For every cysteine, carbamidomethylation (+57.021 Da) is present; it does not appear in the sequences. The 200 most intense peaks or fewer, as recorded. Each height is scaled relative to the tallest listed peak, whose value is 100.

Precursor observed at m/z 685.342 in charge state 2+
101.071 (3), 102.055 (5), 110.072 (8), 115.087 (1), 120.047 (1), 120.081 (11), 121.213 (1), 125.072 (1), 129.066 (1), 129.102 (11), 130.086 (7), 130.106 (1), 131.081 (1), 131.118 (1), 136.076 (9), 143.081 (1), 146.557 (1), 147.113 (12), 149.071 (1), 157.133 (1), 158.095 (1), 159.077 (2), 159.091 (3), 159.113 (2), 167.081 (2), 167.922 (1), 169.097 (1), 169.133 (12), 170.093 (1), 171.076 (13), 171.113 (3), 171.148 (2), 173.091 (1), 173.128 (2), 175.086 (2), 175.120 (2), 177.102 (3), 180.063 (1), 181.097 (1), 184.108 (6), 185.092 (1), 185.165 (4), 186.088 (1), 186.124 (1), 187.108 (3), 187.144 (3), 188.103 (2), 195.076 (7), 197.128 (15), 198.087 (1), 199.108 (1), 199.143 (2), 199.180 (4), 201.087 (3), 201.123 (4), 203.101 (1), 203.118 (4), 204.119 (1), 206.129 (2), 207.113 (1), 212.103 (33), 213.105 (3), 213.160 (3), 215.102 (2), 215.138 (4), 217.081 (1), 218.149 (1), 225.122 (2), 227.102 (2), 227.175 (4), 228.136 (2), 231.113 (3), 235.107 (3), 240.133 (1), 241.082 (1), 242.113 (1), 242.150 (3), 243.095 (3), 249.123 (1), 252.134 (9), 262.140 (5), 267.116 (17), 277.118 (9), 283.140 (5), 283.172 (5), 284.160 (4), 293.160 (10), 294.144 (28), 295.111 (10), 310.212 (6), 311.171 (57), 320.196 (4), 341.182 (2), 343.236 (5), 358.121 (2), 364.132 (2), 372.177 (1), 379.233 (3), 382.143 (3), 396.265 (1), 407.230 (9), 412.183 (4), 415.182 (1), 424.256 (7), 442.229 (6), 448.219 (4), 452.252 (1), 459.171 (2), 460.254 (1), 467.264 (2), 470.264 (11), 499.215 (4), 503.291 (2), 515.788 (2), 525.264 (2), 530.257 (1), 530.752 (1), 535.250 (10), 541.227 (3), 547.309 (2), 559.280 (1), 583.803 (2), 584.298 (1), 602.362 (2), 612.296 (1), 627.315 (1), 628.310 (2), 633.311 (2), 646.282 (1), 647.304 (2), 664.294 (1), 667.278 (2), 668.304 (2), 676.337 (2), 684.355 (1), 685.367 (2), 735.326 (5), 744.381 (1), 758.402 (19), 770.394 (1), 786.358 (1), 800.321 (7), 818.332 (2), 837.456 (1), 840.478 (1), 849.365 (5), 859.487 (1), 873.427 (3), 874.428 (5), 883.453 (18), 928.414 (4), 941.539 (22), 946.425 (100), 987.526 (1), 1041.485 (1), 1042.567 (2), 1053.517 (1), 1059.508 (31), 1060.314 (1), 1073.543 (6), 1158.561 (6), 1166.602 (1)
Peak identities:
y1	147.113
y2	262.140
y3	448.219
y4	535.250
y5	664.294
y6	735.326
y7	849.365
y8	946.425
y9	1059.508
y9++	530.257
b2	212.103
b3	311.171
b4	424.256
y1-H2O	129.102
y1-NH3	130.086
y5-H2O	646.282
y8-H2O	928.414
b2-NH3	195.076
b3-H2O	293.160
b3-NH3	294.144
b4-NH3	407.230
b5-H2O	503.291
a2	184.108
precursor-H2O++	676.337
internal PV-CO	169.133
internal AE-CO	173.091
internal VL-CO	185.165
internal NA	186.088
internal PV	197.128
internal AE	201.087
internal VL	213.160
internal ES	217.081
internal PNA	283.140
internal PVL	310.212
internal PNAE	412.183
internal PNAES	499.215
imm. E	102.055
imm. W	159.091
y1-H2O isotope	130.106
b2 isotope	213.105
Peptide matches:
1. NPVLPNAESWDK	almost certain
Elemental formula: C61H92N16O20
Calculated monoisotopic mass: 1368.6674 Da
Cleavages seen: 10 of 11
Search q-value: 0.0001
Source protein: Sulfotransferase 6B1 (sult6b1, F1QYJ6)
Protein positions: 150-161
Precursor neutral mass: 1368.669 Da
Order taken from the database: N1-P2

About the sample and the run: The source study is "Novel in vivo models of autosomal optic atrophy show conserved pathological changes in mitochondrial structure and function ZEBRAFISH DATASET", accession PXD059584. The analysed material came from Danio rerio. Sample conditions: material: larval heads. The digesting enzyme was trypsin. Instrument of acquisition: Q Exactive. Fragment m/z values are singly charged equivalents where a charge could be assigned, and as recorded otherwise.